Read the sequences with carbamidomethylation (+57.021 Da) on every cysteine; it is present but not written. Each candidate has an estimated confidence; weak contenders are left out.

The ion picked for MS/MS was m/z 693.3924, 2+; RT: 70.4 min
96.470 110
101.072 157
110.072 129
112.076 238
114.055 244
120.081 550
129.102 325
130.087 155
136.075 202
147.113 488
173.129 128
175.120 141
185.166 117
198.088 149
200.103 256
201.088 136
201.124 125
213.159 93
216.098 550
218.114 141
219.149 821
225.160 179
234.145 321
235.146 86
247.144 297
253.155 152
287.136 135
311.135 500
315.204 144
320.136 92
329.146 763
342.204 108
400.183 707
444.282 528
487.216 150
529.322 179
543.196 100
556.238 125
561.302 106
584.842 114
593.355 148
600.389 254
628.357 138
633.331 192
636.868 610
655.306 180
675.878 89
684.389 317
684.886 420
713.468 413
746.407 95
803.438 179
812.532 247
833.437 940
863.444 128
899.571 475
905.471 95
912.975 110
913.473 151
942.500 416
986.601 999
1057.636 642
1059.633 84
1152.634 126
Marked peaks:
  147.113 y(1)
  234.145 y(2)
  444.282 y(4)
  600.389 y(5)
  713.468 y(6)
  812.532 y(7)
  899.571 y(8)
  986.601 y(9)
  1057.636 y(10)
  529.322 y(10)++
  593.355 y(11)++
  636.868 y(12)++
  114.055 b(1)
  201.088 b(2)
  329.146 b(3)
  400.183 b(4)
  487.216 b(5)
  942.500 b(9)
  1152.634 b(11)
  129.102 y(1)-H2O
  130.087 y(1)-NH3
  584.842 y(11)-NH3++
  628.357 y(12)-NH3++
  311.135 b(3)-H2O
  556.238 b(6)-H2O
  655.306 b(7)-H2O
  684.389 p-H2O++
  684.886 p-NH3++
  173.129 internal LS-CO
  185.166 internal VL-CO
  198.088 internal SQ-H2O
  200.103 internal QA
  201.124 internal LS
  213.159 internal VL
  216.098 internal SQ
  287.136 internal SQA
  101.072 imm Q
Candidate: (ac)-ASQASSVLRPLSK (confidence 99%)
Monoisotopic mass: 1384.7674 Da | Error: +2.0 ppm | Explained intensity: 68% | Backbone bonds with an ion: 11 of 12 | Organism: Pristionchus pacificus | Neutral mass: 1384.770 Da | Order taken from the database: P10-L11

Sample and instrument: Species listed for the study: Caenorhabditis briggsae and Pristionchus pacificus. Sample details: material: whole animals (gravid adults); genotype: wild type; treatment: IgG control (rabbit IgG); time: adult; extract: immunoprecipitation. For digestion, trypsin was used. Precursors were fragmented using HCD; instrument: Q Exactive Plus.